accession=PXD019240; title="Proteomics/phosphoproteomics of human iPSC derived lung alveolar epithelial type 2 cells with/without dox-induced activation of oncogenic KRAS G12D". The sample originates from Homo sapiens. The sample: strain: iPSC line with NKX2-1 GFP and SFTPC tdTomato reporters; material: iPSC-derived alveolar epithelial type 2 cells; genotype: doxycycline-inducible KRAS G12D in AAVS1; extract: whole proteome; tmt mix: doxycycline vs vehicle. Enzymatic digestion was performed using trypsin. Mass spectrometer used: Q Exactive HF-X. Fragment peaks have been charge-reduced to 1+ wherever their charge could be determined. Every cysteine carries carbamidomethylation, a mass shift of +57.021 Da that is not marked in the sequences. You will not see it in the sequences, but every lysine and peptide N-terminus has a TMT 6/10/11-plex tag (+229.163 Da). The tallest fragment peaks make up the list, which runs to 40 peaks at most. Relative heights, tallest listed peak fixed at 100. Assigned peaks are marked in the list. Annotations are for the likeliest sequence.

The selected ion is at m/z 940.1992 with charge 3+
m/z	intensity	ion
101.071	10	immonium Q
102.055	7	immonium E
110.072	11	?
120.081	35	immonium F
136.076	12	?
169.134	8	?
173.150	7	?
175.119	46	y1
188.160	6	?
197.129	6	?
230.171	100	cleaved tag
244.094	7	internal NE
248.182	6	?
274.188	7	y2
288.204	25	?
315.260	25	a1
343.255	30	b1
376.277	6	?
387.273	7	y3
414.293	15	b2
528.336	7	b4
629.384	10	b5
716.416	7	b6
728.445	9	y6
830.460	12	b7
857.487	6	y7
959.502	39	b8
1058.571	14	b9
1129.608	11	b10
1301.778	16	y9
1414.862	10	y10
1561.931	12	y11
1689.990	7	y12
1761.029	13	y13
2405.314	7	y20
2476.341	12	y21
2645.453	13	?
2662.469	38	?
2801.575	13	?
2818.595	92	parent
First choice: IAGGTSNEVAQFLSKENQVIVR, 99%
Mods: only the fixed ones
Calculated mass: 2817.5754 Da
Precursor mass error: +0.1 ppm
Matched intensity: 79%
Backbone bonds with an ion: 17 of 21
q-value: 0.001
Organism: Homo sapiens
Observed mass: 2817.576 Da
Residues the ladder does not order: S14-K15, N17-V19